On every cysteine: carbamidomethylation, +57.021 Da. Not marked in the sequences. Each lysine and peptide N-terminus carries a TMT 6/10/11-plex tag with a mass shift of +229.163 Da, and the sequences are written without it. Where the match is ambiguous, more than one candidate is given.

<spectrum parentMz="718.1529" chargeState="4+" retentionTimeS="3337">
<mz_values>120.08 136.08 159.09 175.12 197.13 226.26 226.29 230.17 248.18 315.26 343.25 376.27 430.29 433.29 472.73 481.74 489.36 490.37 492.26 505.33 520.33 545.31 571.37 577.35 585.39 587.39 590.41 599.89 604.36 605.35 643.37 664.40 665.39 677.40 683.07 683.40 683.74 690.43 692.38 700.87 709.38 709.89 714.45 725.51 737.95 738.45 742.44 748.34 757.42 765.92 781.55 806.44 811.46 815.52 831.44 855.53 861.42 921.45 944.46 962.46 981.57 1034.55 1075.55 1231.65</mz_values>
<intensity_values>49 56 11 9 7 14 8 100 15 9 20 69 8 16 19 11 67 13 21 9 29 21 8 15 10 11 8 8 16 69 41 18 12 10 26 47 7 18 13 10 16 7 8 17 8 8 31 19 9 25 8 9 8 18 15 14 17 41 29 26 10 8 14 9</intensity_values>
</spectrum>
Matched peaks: y(1) +K = 376.27; y(2) +I = 489.36; y(5) +PQT = 815.52; b(1) +I = 343.25; b(3) +WN = 643.37; b(4) +V = 742.44; b(5) +I = 855.53; a(1) = 315.26; a(4) = 714.45; imm. F = 120.08; imm. Y = 136.08; imm. W = 159.09; intact tag = 230.17
Candidate peptides:
#1 IWNVIYEENCFKPQTIK, probability 99%
Chemical formula: C125[13C]12H212N27[15N]3O34S | Precursor error: +0.3 ppm | Cleavages seen: 7 of 16 | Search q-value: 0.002 | Protein: ERO1-like protein alpha (ERO1A, Q96HE7) | Precursor neutral mass: 2868.582 Da

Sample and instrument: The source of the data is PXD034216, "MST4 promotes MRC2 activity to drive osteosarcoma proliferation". Derived from Homo sapiens. Sample details: strain: SaOS-2; material: osteosarcoma cells; tmt mix: MST4 overexpression and empty vector control, three replicates each. The proteins underwent trypsin digestion. Which instrument and fragmentation? Orbitrap Fusion and HCD.